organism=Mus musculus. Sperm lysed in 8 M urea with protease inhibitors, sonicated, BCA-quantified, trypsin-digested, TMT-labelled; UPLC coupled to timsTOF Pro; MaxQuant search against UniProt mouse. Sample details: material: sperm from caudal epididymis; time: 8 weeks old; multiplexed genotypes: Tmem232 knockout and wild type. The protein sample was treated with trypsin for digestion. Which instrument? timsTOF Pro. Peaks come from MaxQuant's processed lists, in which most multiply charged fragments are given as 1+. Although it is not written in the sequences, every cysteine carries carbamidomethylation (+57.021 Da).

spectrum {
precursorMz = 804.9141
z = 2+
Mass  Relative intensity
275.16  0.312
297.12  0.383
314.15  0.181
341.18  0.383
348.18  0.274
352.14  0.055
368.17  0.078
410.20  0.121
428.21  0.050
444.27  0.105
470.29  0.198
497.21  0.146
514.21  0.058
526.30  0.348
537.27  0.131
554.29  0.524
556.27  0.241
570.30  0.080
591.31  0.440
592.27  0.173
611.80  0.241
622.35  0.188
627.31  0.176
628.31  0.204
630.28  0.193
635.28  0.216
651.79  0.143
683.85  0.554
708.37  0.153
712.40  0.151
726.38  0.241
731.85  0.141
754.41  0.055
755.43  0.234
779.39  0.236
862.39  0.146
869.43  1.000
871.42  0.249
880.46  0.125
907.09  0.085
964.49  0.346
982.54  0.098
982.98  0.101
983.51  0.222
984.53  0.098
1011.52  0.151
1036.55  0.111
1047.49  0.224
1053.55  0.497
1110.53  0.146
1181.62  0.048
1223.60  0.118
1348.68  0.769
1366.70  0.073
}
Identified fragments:
556.27  b5
627.31  b6
731.85  b13 2+
869.43  y7
982.54  y8
1036.55  y9-NH3
1053.55  y9
Putative IDs:
- DLTPEAICHRTAPK 65%